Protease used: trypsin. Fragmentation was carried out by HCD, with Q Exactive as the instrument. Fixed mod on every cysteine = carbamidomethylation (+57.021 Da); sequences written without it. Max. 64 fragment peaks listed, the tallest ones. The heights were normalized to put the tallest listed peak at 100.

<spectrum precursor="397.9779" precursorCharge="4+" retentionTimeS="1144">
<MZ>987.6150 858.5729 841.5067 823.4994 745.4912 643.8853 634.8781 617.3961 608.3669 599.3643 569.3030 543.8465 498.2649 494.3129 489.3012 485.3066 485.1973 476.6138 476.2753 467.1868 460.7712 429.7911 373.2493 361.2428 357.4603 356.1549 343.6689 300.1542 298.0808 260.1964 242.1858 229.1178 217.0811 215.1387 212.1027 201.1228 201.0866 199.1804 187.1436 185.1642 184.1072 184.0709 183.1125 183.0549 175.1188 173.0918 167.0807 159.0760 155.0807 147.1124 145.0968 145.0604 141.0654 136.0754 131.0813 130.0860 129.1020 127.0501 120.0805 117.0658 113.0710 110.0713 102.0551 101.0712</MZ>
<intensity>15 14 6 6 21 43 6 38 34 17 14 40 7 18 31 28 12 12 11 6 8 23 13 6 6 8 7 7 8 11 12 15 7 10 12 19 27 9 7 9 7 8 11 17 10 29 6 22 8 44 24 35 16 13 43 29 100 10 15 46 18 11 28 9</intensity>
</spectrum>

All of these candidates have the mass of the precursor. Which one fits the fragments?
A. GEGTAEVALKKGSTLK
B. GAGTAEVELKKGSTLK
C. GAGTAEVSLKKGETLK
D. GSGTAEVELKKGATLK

D, namely GSGTAEVELKKGATLK.

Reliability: 99%
Annotation:
129.1020 → y1-H2O
117.0658 → a2
147.1124 → y1
643.8853 → y12^2+
131.0813 → int GT-CO
543.8465 → y10^2+
617.3961 → y6
145.0604 → b2
608.3669 → y11^2+
489.3012 → y5
173.0918 → int TA
130.0860 → y1-NH3
485.3066 → y9-H2O^2+
102.0551 → E immonium
201.0866 → int AE
145.0968 → int TA-CO
429.7911 → y8^2+
159.0760 → int GT
745.4912 → y7
201.1228 → int EV-CO
494.3129 → y9^2+
599.3643 → y11-H2O^2+
141.0654 → int GT-H2O
229.1178 → int EV
987.6150 → y9
858.5729 → y8
373.2493 → y7^2+
485.1973 → b6-H2O
242.1858 → y2-H2O
260.1964 → y2
127.0501 → b2-H2O
215.1387 → int TL
356.1549 → b5-H2O
155.0807 → int TA-H2O
184.0709 → b3-H2O
300.1542 → int AEV
187.1436 → int TL-CO
361.2428 → y3
634.8781 → y12-H2O^2+